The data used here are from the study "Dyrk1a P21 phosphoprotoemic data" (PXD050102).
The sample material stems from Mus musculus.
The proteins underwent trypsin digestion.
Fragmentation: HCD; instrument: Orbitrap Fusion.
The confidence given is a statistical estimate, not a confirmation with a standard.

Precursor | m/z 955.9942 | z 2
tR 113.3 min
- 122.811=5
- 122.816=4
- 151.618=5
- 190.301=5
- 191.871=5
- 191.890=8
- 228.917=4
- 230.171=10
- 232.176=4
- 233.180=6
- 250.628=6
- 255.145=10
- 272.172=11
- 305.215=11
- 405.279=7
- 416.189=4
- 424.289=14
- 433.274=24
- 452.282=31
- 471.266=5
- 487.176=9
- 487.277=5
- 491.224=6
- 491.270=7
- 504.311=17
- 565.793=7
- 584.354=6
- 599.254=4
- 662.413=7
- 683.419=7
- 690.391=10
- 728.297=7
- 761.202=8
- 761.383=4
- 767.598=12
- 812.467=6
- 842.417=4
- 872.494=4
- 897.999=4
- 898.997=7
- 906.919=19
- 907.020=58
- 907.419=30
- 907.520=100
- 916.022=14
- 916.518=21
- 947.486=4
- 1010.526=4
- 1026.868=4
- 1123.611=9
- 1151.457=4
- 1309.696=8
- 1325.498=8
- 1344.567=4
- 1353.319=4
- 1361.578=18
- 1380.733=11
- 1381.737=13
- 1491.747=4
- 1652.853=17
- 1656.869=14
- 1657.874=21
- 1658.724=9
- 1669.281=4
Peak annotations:
y2 272.172
y4 471.266
y5 584.354
y6 683.419
y7 812.467
b1 433.274
b2 504.311
b3 690.391
y2-NH3 255.145
y9-H3PO4 1010.526
y10-H3PO4 1123.611
y11-H3PO4 1309.696
y12-H3PO4 1380.733
b5-H3PO4 872.494
a1 405.279
p-NH3++ 947.486
tag ion 305.215
y12-H3PO4 M+1 1381.737
Top candidate: [TMTpro]-QAWLS[Phospho]EEVLAQPR (prob. 99%)
Modified residues: a TMTpro tag on the N-terminus and phosphorylation on S5
Calculated mass: 1909.9624 Da
Explained intensity: 23%
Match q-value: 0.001
From protein: Regulator of G-protein signaling 14 (Rgs14, P97492)
Protein's organism: Mus musculus
Stretches of unproven order: L4-E6, A10-Q11, P12-R13